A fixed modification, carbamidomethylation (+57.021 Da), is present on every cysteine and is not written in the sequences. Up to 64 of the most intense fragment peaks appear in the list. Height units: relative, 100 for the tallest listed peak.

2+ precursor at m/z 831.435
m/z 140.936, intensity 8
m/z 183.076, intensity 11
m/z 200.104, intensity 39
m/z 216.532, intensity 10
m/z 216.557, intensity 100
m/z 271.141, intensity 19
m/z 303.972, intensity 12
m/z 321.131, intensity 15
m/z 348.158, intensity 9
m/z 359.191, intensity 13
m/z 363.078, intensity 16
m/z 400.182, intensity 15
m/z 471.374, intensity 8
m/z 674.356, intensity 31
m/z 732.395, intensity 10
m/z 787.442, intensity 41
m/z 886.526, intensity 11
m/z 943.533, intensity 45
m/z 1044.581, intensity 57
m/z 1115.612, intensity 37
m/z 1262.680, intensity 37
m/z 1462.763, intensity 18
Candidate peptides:
#1 AQAEFATGVLSNQAVR, probability 99%
Elemental formula: C71H116N22O24
Cleavages seen: 8 of 15
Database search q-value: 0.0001
Species: Danio rerio
Measured neutral mass: 1660.855 Da
Residues whose order the peaks leave open: A1-Q2, G8-V9, S11-R16
Interpreted peaks: [(1044.58, "y(10)+"), (943.53, "y(9)+"), (787.44, "y(7)+"), (200.10, "b(2)+"), (1115.61, "y(11)+"), (1262.68, "y(12)+"), (674.36, "y(6)+"), (271.14, "b(3)+"), (1462.76, "y(14)+"), (400.18, "b(4)+"), (183.08, "b(2)-NH3+"), (348.16, "int(AEF)")]

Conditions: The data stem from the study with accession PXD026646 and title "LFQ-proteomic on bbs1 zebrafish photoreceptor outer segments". The sample derives from Danio rerio. Sample details: material: photoreceptor outer segments (retina); genotype: bbs1 knockout; time: adult, 5 months; extract: sucrose gradient enriched outer segments. Peptides were produced with trypsin as the protease. Tandem mass spectra were obtained on Q Exactive HF by means of HCD fragmentation.